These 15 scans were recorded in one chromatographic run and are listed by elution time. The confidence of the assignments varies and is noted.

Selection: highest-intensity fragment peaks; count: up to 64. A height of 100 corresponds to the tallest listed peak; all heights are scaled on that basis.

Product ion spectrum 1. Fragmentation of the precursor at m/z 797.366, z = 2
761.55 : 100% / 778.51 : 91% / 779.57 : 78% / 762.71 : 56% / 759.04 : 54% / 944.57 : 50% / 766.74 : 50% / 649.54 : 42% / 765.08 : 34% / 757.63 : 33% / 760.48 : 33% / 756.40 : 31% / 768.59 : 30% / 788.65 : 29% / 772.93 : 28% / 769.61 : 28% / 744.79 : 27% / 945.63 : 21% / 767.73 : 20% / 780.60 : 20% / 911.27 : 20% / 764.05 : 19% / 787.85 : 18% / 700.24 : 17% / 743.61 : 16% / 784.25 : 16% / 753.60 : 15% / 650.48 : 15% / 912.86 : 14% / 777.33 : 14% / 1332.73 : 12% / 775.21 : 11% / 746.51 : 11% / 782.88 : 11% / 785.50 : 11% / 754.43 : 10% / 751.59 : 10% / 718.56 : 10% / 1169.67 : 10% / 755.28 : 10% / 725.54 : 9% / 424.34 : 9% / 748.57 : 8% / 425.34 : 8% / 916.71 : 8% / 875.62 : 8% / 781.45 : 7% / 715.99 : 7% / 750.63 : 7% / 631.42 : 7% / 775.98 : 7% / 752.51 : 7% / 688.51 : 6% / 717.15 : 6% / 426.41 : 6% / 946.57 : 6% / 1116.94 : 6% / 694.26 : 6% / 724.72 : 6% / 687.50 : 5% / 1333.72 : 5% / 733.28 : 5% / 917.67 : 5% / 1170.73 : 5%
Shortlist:
#1 TRVC[Carbamidomethyl]NSPEPQYGGK at M+1 [0.70]
#2 TRVC[Carbamidomethyl]NSPEPQ[Deamidated]YGGK [0.15]
Peaks accounted for (top candidate): y4 = 424.34, y6 = 649.54, y7 = 778.51, y8 = 875.62, y13++ = 746.51, b6 = 718.56, b8 = 944.57, b10 = 1169.67, b11 = 1332.73, b6-H2O = 700.24, parent-H2O++ = 787.85, y6 M+1 = 650.48, b8 M+1 = 945.63, b10 M+1 = 1170.73, b11 M+1 = 1333.72

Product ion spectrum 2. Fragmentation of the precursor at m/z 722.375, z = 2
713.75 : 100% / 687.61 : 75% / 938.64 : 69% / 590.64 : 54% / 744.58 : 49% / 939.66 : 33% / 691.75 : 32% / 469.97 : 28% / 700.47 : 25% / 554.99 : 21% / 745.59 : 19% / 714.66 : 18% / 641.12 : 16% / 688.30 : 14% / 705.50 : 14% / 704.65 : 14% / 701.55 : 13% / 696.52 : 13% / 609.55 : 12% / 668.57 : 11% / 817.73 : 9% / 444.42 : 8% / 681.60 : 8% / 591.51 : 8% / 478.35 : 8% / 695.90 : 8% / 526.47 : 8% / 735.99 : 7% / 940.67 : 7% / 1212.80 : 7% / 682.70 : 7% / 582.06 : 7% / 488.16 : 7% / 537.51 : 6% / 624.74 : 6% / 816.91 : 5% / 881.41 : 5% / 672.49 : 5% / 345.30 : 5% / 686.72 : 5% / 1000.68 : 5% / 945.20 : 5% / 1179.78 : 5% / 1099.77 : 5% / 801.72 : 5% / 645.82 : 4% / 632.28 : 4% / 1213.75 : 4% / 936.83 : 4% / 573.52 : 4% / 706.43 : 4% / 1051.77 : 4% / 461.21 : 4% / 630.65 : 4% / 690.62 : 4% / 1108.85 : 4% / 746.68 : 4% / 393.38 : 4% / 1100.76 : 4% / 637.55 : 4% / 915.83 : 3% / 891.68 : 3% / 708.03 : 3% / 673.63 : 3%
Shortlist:
#1 YTAGIH[Carbamidomethyl]GNEVLGR [0.75]
Peaks accounted for: y3 = 345.30, y4 = 444.42, y5 = 573.52, y6 = 687.61, y7 = 744.58, y8 = 938.64, y8++ = 469.97, y9 = 1051.77, y9++ = 526.47, y10 = 1108.85, y10++ = 554.99, y11 = 1179.78, y11++ = 590.64, y12++ = 641.12, b4 = 393.38, b6 = 700.47, b9 = 1000.68, b10 = 1099.77, b11 = 1212.80, a5 = 478.35, a6 = 672.49, parent-H2O++ = 713.75, b6 M+1 = 701.55, y7 M+1 = 745.59, y8 M+1 = 939.66, b10 M+1 = 1100.76, b11 M+1 = 1213.75

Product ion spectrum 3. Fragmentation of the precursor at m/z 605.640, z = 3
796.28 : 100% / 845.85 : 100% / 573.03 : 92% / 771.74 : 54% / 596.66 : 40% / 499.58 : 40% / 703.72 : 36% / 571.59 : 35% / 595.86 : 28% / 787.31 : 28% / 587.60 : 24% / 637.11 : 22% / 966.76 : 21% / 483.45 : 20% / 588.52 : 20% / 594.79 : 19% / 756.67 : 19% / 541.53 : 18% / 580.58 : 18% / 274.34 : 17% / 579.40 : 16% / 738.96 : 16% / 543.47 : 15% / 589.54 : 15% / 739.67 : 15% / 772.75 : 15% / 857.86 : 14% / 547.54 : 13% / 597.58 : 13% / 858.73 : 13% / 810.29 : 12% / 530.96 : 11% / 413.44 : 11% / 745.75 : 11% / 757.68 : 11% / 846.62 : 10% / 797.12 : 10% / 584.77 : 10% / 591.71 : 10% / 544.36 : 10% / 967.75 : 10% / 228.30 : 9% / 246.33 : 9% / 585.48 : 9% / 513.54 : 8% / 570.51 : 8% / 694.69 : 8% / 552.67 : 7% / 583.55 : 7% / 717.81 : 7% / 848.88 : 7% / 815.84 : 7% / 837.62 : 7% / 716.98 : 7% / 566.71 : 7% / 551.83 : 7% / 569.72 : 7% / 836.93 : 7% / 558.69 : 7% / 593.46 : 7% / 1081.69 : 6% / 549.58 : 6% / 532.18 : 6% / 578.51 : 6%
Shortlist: unidentified

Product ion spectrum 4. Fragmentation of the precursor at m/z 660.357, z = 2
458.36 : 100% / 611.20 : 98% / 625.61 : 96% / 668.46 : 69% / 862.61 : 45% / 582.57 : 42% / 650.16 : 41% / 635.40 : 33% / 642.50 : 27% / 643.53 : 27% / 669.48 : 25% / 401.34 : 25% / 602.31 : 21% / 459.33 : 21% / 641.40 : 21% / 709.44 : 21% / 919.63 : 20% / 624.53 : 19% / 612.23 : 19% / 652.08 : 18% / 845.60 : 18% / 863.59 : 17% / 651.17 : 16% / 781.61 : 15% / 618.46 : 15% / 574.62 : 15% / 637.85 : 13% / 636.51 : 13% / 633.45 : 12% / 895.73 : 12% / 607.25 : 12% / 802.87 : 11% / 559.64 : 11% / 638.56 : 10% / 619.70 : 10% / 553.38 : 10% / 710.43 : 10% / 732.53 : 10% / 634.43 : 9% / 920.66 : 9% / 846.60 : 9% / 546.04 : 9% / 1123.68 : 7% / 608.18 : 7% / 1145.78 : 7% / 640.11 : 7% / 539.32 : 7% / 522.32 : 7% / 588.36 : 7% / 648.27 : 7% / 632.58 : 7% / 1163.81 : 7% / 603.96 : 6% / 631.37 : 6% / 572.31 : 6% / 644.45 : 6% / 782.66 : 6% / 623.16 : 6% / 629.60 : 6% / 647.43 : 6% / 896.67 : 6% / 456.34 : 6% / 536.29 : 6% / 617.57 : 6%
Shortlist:
#1 VPNNNLPIPE[Carbamidomethyl]R [0.70]
Peaks accounted for: y3 = 458.36, y5 = 668.46, y6 = 781.61, y7 = 895.73, y9 = 1123.68, y10++ = 611.20, b5 = 539.32, b8 = 862.61, b10 = 1145.78, b5-NH3 = 522.32, b6-NH3 = 635.40, b7-NH3 = 732.53, b8-NH3 = 845.60, y4-H2O or y9-H2O++ = 553.38, y3 M+1 = 459.33, b6-NH3 M+1 = 636.51, y5 M+1 = 669.48, y6 M+1 = 782.66, b8-NH3 M+1 = 846.60, b8 M+1 = 863.59, y7 M+1 = 896.67

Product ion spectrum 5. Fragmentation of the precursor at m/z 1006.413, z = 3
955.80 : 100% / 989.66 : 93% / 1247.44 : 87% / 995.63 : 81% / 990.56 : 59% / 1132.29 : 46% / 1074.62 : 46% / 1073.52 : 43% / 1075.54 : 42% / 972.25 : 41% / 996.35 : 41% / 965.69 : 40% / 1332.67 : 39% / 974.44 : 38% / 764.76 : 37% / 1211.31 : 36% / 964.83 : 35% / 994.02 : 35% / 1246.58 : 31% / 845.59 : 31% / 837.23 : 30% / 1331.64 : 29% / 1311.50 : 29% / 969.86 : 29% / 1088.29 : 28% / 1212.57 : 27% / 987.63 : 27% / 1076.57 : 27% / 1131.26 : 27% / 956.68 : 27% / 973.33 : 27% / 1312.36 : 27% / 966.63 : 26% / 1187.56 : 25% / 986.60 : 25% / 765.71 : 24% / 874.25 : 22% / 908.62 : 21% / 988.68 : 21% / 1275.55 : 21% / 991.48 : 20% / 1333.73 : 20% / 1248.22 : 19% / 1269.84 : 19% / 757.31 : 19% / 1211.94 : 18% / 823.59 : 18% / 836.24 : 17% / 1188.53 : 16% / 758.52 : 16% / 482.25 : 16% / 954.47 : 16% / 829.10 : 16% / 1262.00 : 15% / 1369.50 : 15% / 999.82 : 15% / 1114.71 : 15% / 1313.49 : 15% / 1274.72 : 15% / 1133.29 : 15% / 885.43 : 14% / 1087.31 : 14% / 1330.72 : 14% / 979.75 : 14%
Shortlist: unassigned

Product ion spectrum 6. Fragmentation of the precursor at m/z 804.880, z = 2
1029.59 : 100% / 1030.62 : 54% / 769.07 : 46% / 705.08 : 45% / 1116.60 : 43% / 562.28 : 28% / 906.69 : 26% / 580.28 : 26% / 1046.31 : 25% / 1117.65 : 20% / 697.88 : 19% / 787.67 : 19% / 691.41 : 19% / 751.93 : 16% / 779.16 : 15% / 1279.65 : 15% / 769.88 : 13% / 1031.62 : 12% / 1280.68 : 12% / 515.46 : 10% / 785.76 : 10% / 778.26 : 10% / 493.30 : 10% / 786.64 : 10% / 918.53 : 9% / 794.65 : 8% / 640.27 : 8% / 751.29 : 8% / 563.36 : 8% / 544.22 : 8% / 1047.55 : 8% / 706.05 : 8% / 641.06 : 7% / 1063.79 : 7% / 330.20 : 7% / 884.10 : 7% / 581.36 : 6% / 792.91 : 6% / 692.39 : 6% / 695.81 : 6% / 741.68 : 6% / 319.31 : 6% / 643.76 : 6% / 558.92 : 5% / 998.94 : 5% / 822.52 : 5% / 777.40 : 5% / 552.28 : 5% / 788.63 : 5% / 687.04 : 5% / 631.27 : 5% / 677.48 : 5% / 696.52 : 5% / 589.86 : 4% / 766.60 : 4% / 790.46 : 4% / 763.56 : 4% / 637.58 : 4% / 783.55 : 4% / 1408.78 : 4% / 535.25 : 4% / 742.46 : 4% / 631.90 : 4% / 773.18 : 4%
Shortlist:
#1 SIEYSPQLED[Carbamidomethyl]AGSR [0.70]
Peaks accounted for: y3 = 319.31, y6 = 691.41, y9 = 1029.59, y9++ = 515.46, y10 = 1116.60, y10++ = 558.92, y11 = 1279.65, y11++ = 640.27, y12 = 1408.78, y12++ = 705.08, b3 = 330.20, b4 = 493.30, b5 = 580.28, b6 = 677.48, b8 = 918.53, b9 = 1047.55, y5-H2O = 544.22, a5 = 552.28, a7 = 777.40, y5 or b5-H2O = 562.28, b5 M+1 = 581.36, y6 M+1 = 692.39, y9 M+1 = 1030.62, y10 M+1 = 1117.65, y11 M+1 = 1280.68

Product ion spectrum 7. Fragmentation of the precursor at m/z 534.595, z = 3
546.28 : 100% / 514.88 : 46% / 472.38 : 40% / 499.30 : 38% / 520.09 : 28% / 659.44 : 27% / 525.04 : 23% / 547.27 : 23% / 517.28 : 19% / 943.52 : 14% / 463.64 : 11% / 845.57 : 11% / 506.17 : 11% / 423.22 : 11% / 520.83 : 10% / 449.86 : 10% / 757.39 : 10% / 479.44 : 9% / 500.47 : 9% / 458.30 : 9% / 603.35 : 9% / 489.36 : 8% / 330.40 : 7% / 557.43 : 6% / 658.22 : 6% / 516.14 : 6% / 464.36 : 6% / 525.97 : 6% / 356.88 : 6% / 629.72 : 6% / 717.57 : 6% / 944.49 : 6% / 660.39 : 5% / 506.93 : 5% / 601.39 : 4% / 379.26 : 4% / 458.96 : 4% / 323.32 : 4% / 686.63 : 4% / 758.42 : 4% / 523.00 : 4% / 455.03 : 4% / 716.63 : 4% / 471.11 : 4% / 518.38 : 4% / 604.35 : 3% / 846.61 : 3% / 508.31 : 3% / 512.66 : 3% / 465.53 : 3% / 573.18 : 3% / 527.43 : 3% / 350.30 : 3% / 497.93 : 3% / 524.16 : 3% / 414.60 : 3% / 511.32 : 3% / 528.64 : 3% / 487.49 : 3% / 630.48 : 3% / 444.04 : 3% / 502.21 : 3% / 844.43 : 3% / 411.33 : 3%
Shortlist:
#1 VGH[Carbamidomethyl]DYQWIGLNDK [0.15]
#2 VGHD[Carbamidomethyl]YQWIGLNDK [0.15]
#3 [Carbamidomethyl]-VGHDYQWIGLNDK [0.05]
Peaks accounted for (top candidate): y4 = 489.36, y5 = 546.28, y6 = 659.44, y6++ = 330.40, y7 = 845.57, y7++ = 423.22, b6 = 757.39, b6++ = 379.26, b7 = 943.52, b7++ = 472.38, b9++ = 557.43, a3 = 323.32, y5 M+1 = 547.27, y6 M+1 = 660.39, b6 M+1 = 758.42, y7 M+1 = 846.61, b7 M+1 = 944.49

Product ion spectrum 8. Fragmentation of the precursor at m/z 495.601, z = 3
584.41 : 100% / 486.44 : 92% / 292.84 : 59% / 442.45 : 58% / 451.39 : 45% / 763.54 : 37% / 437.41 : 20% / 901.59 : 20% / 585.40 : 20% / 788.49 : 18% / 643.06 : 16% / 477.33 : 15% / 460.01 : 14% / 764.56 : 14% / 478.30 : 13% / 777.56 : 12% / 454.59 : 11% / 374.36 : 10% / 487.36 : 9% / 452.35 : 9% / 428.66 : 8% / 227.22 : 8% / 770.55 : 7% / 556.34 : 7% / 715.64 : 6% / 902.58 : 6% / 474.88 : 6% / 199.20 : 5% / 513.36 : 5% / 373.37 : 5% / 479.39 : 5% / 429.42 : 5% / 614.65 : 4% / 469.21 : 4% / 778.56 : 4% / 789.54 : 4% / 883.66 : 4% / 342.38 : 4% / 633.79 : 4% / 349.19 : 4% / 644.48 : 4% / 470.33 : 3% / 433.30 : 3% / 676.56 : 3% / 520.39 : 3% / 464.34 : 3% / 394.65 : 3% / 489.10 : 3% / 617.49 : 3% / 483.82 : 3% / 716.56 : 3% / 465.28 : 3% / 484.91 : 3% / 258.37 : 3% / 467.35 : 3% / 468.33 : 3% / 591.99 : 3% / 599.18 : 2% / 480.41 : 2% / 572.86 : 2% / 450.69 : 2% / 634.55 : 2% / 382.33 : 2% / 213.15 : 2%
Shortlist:
#1 SLGPGTC[Propionamide]TLPLAQR [0.70]
Peaks accounted for: y3 = 374.36, y5 = 584.41, y5++ = 292.84, y12++ = 643.06, b3 = 258.37, b6 = 513.36, b8 = 788.49, b9 = 901.59, b9++ = 451.39, b9-H2O++ = 442.45, y5 M+1 = 585.40, b8 M+1 = 789.54, b9 M+1 = 902.58

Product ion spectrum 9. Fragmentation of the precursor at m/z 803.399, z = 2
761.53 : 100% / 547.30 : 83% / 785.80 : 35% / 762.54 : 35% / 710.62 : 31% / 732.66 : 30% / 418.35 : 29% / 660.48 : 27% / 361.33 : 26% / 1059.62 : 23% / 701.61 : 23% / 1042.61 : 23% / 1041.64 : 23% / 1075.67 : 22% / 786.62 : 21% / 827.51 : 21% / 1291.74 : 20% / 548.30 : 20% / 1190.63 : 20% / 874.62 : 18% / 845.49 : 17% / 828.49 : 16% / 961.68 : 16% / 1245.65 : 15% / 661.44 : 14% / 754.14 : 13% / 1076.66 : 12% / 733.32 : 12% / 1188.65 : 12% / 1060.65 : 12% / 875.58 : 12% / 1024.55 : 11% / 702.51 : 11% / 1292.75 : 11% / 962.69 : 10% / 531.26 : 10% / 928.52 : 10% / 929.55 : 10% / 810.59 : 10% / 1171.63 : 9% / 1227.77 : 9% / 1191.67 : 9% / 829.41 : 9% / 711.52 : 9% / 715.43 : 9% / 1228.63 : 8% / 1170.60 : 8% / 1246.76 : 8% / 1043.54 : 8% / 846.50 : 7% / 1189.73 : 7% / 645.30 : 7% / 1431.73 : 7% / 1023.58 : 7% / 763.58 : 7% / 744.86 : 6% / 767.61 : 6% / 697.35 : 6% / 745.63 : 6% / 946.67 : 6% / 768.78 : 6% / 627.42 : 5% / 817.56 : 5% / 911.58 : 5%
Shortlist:
#1 VSQTDNSITLE[Carbamidomethyl]WR [0.70]
Peaks accounted for: y2 = 361.33, y3 = 547.30, y4 = 660.48, y5 = 761.53, y6 = 874.62, y7 = 961.68, y8 = 1075.67, y9 = 1190.63, y10 = 1291.74, y11++ = 710.62, y12++ = 754.14, b5 = 531.26, b6 = 645.30, b8 = 845.49, b9 = 946.67, b10 = 1059.62, b11 = 1245.65, b12 = 1431.73, y11-H2O++ = 701.61, b6-H2O = 627.42, b7-NH3 = 715.43, b8-H2O = 827.51, b9-H2O = 928.52, b10-H2O = 1041.64, b10-NH3 = 1042.61, b11-H2O = 1227.77, a8 = 817.56, y3 M+1 = 548.30, y4 M+1 = 661.44, y5 M+1 = 762.54, b8 M+1 = 846.50, y6 M+1 = 875.58, y7 M+1 = 962.69, b10-NH3 M+1 = 1043.54, b10 M+1 = 1060.65, y8 M+1 = 1076.66, y9 M+1 = 1191.67, b11-H2O M+1 = 1228.63, b11 M+1 = 1246.76, y10 M+1 = 1292.75

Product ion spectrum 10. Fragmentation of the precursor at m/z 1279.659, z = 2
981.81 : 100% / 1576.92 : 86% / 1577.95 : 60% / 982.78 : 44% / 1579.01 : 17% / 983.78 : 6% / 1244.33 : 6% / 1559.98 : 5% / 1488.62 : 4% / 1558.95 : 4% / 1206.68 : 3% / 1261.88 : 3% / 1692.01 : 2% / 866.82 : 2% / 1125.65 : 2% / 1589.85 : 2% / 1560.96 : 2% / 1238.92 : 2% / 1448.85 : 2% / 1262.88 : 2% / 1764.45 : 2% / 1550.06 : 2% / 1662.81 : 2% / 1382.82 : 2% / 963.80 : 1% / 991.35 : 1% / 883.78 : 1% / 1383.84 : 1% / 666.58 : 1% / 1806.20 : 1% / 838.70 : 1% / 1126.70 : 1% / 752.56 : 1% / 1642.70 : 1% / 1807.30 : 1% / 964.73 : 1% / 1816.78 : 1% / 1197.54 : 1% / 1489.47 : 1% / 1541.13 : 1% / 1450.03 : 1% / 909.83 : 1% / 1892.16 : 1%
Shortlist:
#1 LRSPVISIDPPSSTVQQ[Deamidated]GQDASFK [0.35]
#2 LRSPVISIDPPSSTVQ[Deamidated]QGQDASFK [0.30]
#3 LRSPVISIDPPSSTVQQGQDASFK at M+1 [0.20]
Peaks accounted for (top candidate): y7 = 752.56, y15 = 1577.95, b8 = 866.82, b9 = 981.81, b15 = 1550.06, b23++ = 1206.68, y15-H2O = 1559.98, b9 M+1 = 982.78, y15 M+1 = 1579.01

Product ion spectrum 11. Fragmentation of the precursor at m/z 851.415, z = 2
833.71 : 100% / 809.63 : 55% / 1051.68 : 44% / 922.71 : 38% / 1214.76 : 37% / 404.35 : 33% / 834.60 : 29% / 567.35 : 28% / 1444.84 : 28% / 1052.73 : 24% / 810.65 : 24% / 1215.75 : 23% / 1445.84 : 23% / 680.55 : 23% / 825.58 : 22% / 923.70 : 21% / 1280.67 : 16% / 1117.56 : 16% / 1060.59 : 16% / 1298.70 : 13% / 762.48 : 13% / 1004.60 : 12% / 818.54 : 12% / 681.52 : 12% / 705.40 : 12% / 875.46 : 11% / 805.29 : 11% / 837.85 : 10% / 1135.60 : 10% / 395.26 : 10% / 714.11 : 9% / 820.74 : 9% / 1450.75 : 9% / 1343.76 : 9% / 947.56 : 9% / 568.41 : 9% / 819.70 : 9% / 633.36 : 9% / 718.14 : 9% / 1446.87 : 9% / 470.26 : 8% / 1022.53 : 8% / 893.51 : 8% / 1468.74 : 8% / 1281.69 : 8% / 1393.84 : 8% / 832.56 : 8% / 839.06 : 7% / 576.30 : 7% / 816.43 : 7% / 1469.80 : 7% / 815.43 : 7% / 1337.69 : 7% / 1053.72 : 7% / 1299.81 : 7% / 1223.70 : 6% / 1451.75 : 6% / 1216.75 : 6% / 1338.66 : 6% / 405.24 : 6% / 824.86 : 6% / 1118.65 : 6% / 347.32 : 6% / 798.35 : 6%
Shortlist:
#1 E[Carbamidomethyl]ATEYEIELYGISK [0.60]
#2 [Carbamidomethyl]-EATEYEIELYGISK [0.05]
#3 EATE[Carbamidomethyl]YEIELYGISK [0.05]
Peaks accounted for (top candidate): y3 = 347.32, y4 = 404.35, y5 = 567.35, y6 = 680.55, y7 = 809.63, y8 = 922.71, y9 = 1051.68, y10 = 1214.76, y11 = 1343.76, y12 = 1444.84, b7 = 893.51, b8 = 1022.53, b9 = 1135.60, b10 = 1298.70, b12 = 1468.74, y12-H2O++ = 714.11, b4-H2O = 470.26, b5-H2O = 633.36, b6-H2O = 762.48, b7-H2O = 875.46, b8-H2O = 1004.60, b9-H2O = 1117.56, b10-H2O = 1280.67, b11-H2O = 1337.69, b12-H2O = 1450.75, y5 M+1 = 568.41, y6 M+1 = 681.52, y7 M+1 = 810.65, y8 M+1 = 923.70, y9 M+1 = 1052.73, b9-H2O M+1 = 1118.65, y10 M+1 = 1215.75, b10 M+1 = 1299.81, b11-H2O M+1 = 1338.66, y12 M+1 = 1445.84, b12-H2O M+1 = 1451.75, b12 M+1 = 1469.80

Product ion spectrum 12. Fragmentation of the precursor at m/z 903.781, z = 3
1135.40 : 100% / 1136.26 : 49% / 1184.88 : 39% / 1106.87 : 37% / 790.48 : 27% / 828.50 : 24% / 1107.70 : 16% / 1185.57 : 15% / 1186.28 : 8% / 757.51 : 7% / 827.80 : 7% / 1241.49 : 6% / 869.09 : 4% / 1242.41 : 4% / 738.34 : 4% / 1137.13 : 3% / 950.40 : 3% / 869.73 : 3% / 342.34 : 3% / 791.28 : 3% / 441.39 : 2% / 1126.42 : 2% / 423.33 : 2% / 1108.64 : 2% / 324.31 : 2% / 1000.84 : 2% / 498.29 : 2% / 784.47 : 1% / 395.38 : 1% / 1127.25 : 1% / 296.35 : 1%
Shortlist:
#1 EVIVGPDTTSYSLADLSPSTH[Carbamidomethyl]YTAK [0.15]
#2 EVIVGPDTTSYSLAD[Carbamidomethyl]LSPSTHYTAK [0.15]
#3 EVIVGPD[Carbamidomethyl]TTSYSLADLSPSTHYTAK [0.05]
Peaks accounted for (top candidate): y17++ = 950.40, y20++ = 1106.87, y20+++ = 738.34, y21++ = 1135.40, y22++ = 1184.88, y22+++ = 790.48, y23++ = 1241.49, y23+++ = 827.80, b3 = 342.34, b4 = 441.39, b5 = 498.29

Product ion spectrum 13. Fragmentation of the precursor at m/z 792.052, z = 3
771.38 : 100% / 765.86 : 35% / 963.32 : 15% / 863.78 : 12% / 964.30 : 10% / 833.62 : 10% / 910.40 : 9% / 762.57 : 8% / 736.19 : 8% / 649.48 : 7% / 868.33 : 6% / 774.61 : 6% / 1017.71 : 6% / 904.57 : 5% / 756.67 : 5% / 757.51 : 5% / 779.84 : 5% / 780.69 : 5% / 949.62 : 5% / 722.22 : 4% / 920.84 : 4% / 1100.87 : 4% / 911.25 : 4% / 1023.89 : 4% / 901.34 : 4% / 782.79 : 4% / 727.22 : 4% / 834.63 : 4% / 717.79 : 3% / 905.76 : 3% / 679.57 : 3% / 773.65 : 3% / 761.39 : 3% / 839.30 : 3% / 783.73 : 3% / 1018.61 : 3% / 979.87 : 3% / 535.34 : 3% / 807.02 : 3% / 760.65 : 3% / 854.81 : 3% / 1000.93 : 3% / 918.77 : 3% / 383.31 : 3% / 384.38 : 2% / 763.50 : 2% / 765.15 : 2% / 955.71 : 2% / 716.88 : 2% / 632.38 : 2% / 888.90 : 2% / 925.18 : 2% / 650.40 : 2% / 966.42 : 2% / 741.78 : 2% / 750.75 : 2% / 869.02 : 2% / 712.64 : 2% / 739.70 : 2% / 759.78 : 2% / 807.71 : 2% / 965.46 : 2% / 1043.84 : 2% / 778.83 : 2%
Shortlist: unknown

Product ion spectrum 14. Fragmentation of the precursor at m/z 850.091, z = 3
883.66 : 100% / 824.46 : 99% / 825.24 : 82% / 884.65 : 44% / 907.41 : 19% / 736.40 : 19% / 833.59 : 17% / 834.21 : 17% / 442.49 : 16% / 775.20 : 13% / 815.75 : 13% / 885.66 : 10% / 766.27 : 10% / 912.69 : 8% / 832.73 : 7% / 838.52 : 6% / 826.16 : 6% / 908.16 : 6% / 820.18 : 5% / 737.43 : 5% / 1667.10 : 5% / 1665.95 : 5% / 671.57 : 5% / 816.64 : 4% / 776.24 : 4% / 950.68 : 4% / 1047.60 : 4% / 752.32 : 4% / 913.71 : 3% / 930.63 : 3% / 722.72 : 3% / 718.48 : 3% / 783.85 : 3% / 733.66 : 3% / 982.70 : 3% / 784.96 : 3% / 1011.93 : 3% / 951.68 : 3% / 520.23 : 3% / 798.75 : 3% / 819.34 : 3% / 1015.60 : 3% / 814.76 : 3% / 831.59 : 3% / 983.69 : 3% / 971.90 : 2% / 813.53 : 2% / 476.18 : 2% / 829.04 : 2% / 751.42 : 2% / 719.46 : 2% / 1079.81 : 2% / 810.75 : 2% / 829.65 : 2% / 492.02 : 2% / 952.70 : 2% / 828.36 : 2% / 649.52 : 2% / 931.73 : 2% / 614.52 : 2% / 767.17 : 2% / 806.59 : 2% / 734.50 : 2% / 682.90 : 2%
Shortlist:
#1 [Carbamidomethyl]-GFEESEPLTGFLTTVPDGPTQLR [0.40]
#2 GFE[Carbamidomethyl]ESEPLTGFLTTVPDGPTQLR [0.20]
#3 GFEE[Carbamidomethyl]SEPLTGFLTTVPDGPTQLR [0.10]
Peaks accounted for (top candidate): y5 = 614.52, y6 = 671.57, y8 = 883.66, y8++ = 442.49, y9 = 982.70, y9++ = 492.02, y12++ = 649.52, y17++ = 907.41, y18++ = 971.90, y20++ = 1079.81, b4 = 520.23, b6 = 736.40, b9 = 1047.60, b13++ = 733.66, b15 = 1665.95, b6-H2O = 718.48, b14-H2O++ = 775.20, b15-H2O++ = 824.46, b17-H2O++ = 930.63, b15++ or b7 = 833.59, b6 M+1 = 737.43, y8 M+1 = 884.65, b15 M+1 = 1667.10

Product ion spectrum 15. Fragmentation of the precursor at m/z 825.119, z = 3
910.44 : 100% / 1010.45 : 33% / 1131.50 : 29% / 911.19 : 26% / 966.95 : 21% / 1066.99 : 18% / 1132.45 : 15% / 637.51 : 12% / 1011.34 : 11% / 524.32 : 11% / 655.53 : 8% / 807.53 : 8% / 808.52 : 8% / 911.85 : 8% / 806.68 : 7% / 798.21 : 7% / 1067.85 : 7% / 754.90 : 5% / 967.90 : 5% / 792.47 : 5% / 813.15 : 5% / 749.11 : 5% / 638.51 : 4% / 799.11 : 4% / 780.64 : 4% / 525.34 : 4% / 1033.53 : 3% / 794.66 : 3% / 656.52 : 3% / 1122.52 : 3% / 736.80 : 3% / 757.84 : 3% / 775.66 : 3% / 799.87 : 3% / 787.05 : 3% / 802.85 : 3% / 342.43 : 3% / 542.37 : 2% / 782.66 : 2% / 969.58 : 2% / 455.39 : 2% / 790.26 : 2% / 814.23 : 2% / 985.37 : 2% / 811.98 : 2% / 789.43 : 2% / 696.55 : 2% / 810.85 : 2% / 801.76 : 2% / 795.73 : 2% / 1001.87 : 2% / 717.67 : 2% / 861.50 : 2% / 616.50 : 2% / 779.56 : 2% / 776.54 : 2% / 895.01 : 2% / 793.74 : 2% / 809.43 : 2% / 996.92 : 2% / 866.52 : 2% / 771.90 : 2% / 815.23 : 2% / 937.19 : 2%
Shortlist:
#1 VLELSIPASAEQIQH[Carbamidomethyl]LAGAIAER [0.15]
#2 VLELSIPASAEQIQHLAGAIAE[Carbamidomethyl]R [0.10]
#3 VLELSIPASAE[Carbamidomethyl]QIQHLAGAIAER [0.05]
Peaks accounted for (top candidate): y10 = 1122.52, y18++ = 966.95, y19++ = 1010.45, y20++ = 1066.99, y21++ = 1131.50, b5 = 542.37, b6 = 655.53, b5-H2O = 524.32, b6-H2O = 637.51, b9 or y17++ = 910.44, b5-H2O M+1 = 525.34, b6-H2O M+1 = 638.51, b6 M+1 = 656.52

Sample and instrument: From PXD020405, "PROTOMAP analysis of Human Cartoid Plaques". The sample was prepared from Homo sapiens. 100 µg protein extract separated on 10% SDS-PAGE; each lane cut into 22 bands, in-gel trypsin digestion; label-free LC-MS/MS on LTQ or LTQ Orbitrap Velos. Sample details: material: carotid atherosclerotic plaque tissue; clinical group: carotid atherosclerosis; method: SDS-PAGE in-gel tryptic digest, label-free LC-MS/MS; fraction: gel band 1. The protease here was trypsin. The technique used to fragment the peptides was CID. Expect fragment mass errors of up to 0.5 m/z.